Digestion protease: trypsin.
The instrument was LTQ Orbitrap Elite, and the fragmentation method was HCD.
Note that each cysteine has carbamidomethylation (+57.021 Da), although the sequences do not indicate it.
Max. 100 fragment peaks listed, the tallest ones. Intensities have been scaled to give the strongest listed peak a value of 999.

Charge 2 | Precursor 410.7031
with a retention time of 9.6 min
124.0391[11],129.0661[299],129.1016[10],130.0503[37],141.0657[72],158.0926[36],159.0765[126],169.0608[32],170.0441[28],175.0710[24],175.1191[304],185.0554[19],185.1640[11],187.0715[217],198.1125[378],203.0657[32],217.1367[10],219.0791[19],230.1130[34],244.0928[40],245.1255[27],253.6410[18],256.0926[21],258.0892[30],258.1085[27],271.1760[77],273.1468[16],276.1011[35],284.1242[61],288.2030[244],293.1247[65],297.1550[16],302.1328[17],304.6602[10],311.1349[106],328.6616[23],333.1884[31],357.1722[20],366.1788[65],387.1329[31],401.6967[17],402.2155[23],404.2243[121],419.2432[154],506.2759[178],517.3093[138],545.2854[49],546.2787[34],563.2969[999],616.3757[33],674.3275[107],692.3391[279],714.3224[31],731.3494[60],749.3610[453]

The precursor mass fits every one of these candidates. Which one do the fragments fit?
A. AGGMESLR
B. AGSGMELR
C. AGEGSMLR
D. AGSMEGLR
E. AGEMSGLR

The answer is C. b and y ions matched: 5 for A, 5 for B, 10 for C, 5 for D and 7 for E.

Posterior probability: 99%
Marked peaks: b_2 = 129.0661 | y_1-NH3 = 158.0926 | int. GE-CO = 159.0765 | int. GE-H2O = 169.0608 | y_1 = 175.1191 | int. GE = 187.0715 | int. SM = 219.0791 | a_3 = 230.1130 | int. GEG = 244.0928 | y_4-NH3^2 = 245.1255 | y_4^2 = 253.6410 | int. GSM-H2O = 258.0892 | b_3 = 258.1085 | y_2-NH3 = 271.1760 | y_5-H2O^2 = 273.1468 | int. GSM = 276.1011 | y_2 = 288.2030 | y_7-H2O^2 = 366.1788 | precursor-H2O^2 = 401.6967 | y_3-NH3 = 402.2155 | y_3 = 419.2432 | y_4 = 506.2759 | y_5-H2O = 545.2854 | y_5 = 563.2969 | y_6-H2O = 674.3275 | y_6 = 692.3391 | y_7-H2O = 731.3494 | y_7 = 749.3610